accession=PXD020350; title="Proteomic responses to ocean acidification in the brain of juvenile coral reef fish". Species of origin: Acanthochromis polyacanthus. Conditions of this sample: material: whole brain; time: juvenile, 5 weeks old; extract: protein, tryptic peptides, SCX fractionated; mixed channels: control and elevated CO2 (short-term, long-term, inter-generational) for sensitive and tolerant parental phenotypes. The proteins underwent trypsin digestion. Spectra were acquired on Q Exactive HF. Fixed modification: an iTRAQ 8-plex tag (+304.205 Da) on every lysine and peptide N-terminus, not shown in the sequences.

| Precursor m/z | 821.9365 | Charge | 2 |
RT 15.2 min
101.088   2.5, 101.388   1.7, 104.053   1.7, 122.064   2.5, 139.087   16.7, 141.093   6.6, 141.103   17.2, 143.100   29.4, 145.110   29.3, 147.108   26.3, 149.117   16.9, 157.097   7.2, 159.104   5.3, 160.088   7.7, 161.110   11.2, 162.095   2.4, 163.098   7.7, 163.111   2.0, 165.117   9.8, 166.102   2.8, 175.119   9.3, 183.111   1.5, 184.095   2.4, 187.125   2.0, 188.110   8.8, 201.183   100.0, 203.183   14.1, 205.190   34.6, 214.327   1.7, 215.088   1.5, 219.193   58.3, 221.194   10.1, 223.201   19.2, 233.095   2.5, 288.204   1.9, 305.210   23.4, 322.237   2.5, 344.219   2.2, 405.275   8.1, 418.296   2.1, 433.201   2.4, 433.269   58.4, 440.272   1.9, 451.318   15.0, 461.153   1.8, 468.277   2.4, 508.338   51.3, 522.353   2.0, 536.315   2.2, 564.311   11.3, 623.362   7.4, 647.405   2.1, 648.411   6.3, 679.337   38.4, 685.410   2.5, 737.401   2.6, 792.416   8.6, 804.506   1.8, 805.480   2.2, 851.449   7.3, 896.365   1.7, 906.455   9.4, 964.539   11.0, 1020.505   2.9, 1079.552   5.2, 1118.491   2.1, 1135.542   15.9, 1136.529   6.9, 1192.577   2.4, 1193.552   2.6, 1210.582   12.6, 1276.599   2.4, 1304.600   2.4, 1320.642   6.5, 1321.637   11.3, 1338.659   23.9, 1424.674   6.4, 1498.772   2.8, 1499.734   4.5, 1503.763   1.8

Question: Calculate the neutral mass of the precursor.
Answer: 1641.858 Da; that is (m/z − 1.00728) times 2.

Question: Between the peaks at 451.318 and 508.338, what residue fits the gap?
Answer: The spacing comes out at 57.020. That corresponds to glycine (G), residue mass 57.021.

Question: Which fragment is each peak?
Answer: y_1 +K = 451.318 | y_2 +G = 508.338 | y_3 +D = 623.362 | y_4 +N = 737.401 | y_5 +N = 851.449 | y_6 +L = 964.539 | y_7 +D = 1079.552 | y_8 +M = 1210.582 | b_1 +Q = 433.269 | b_2 +M = 564.311 | b_3 +D = 679.337 | b_4 +L = 792.416 | b_5 +N = 906.455 | b_6 +N = 1020.505 | b_7 +D = 1135.542 | b_8 +G = 1192.577 | b_7-NH3 = 1118.491 | a_1 = 405.275 | a_2 = 536.315 | immonium M = 104.053 | whole tag = 305.210

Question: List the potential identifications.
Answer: QMDLNNDGK
Probability correct: 99%

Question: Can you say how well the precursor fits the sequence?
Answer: The calculated m/z equals 821.9376; accordingly, the error equals -1.3 ppm.

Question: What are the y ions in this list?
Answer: y1, y2, y3, y4, y5, y6, y7 and y8.